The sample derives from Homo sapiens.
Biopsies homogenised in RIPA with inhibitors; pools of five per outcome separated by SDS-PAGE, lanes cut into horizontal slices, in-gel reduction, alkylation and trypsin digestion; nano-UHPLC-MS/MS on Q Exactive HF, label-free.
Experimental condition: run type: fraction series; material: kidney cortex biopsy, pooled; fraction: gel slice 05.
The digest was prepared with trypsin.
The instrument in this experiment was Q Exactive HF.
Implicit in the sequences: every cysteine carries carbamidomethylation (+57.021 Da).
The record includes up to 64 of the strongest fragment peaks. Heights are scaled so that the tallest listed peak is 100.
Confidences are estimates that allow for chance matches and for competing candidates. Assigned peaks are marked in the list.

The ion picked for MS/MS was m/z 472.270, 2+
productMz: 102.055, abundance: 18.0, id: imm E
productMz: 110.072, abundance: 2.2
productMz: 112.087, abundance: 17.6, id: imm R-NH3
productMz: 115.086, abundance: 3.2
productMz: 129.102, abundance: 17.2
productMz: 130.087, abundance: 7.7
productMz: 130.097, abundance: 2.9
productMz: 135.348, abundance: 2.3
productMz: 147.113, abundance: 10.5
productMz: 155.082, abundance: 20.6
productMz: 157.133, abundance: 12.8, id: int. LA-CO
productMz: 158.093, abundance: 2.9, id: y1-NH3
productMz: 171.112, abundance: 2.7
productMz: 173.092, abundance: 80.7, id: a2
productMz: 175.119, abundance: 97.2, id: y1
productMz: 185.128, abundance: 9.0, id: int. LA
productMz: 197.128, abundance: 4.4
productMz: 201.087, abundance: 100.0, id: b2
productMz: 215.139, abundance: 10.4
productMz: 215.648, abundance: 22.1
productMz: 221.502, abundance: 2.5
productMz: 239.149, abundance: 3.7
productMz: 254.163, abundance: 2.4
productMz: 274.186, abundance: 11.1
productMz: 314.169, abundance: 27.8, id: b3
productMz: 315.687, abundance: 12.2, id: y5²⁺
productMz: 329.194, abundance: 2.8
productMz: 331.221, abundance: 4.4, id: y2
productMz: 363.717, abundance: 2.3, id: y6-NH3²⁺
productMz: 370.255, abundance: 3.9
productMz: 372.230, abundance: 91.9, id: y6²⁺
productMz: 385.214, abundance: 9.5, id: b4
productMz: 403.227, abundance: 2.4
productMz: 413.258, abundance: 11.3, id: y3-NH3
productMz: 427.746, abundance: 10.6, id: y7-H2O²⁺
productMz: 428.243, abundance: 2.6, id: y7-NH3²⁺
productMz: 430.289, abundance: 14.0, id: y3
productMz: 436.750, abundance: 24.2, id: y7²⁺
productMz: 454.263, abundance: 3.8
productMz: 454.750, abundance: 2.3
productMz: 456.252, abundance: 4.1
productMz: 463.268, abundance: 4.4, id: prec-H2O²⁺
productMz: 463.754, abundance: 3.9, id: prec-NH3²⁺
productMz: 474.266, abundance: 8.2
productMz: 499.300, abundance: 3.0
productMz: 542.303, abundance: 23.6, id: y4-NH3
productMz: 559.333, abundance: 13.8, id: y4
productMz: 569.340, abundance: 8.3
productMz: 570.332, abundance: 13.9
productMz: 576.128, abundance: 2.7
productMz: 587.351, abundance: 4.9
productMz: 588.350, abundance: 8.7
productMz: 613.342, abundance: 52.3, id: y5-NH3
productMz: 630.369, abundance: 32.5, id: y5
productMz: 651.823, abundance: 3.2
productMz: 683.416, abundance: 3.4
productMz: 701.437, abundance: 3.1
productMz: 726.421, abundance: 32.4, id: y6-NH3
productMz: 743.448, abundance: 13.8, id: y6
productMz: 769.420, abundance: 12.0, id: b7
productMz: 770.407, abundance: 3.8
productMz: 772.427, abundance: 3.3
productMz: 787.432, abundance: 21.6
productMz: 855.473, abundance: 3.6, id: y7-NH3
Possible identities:
* AELAEVRR (confidence 99%)
PTMs: none; Theoretical neutral mass: 942.5247 Da; Bonds covered: 7 of 7; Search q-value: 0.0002; Organism: Homo sapiens; Measured neutral mass: 942.525 Da